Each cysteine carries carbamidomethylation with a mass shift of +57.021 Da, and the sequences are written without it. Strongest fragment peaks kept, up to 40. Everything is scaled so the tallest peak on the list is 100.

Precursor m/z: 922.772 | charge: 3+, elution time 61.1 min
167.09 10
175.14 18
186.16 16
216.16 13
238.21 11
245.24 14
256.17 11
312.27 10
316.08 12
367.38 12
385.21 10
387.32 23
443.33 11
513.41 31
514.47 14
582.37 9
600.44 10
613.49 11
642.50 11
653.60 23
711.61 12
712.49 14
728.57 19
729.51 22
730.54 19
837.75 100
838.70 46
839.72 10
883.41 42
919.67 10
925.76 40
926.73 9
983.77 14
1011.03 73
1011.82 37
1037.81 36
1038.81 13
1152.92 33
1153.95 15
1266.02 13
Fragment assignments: [(175.14, "y1"), (245.24, "b2"), (312.27, "y2"), (316.08, "b3"), (443.33, "y3"), (513.41, "b5-H2O"), (514.47, "b5-H2O iso1"), (600.44, "b6-H2O"), (653.60, "y5"), (729.51, "b7-H2O"), (837.75, "y7"), (838.70, "y7 iso1"), (883.41, "y16++"), (1037.81, "y9"), (1038.81, "y9 iso1"), (1152.92, "y10"), (1153.95, "y10 iso1"), (1266.02, "y11")]
Candidate: EDANTSEPSAPSSDLLDLSPSPLMHR - highly likely, 90%
Molecular formula: C115H184N32O45S | Calculated monoisotopic mass: 2765.2814 Da | Backbone bonds with an ion: 11 of 25 | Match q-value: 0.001 | Protein's organism: Sus scrofa | Order taken from the database: E1-D2, N4-A10, P11-L15, L18-S19, P20-S21, P22-L23

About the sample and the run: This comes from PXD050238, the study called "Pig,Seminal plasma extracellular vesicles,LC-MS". Organism: Sus scrofa domesticus. Digestion of the proteins employed trypsin. Instrument used: Orbitrap Fusion. Fragmentation used: HCD. Expect fragment mass errors of up to 0.5 m/z.